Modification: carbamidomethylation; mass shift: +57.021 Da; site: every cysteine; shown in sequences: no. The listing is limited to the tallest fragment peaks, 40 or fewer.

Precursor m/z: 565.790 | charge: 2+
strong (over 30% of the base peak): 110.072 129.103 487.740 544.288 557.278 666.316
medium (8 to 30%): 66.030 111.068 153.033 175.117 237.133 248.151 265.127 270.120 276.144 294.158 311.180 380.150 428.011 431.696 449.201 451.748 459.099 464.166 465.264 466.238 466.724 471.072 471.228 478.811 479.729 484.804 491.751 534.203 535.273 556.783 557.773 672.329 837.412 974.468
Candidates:
* GVHK[Carbamyl]FSQER - good
Cleavages seen: 4 of 8; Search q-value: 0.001; From protein: (4Fe-4S)-binding protein (nuoI, I3R388); Residues: 38-46; Taxon: Haloferax mediterranei
Fragment ions: 110.072 Imm-H; 129.103 a2; 175.117 y1; 276.144 b3-H2O; 294.158 b3; 487.740 y7++; 556.783 precursor-H2O++; 557.278 precursor-NH3++; 666.316 y5; 837.412 y6; 974.468 y7

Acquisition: The origin of the sample is Haloferax mediterranei ATCC 33500. Membrane pellet solubilised with Triton X-100, enriched by DEAE-Sepharose then Q-Sepharose; TCA precipitation, reduction, alkylation, trypsin in-solution digestion, C18 desalting; Agilent 1290 LC with AdvanceBio peptide mapping column, 6550 QTOF, positive ESI, Auto MS/MS top 20. Sample conditions: strain: R-4 (ATCC 33500); material: membrane fraction (detergent micelles); genotype: wild type; treatment: anaerobic with 50 mM nitrate (denitrifying); time: 6 days anaerobic incubation; medium: 20% salt water with 0.5% yeast extract; extract: Triton X-100 solubilised membrane proteins; method: reversed-phase peptide LC, positive ESI QTOF, Auto MS/MS. Proteins were subjected to digestion with trypsin. Note that fragmentation was by CID.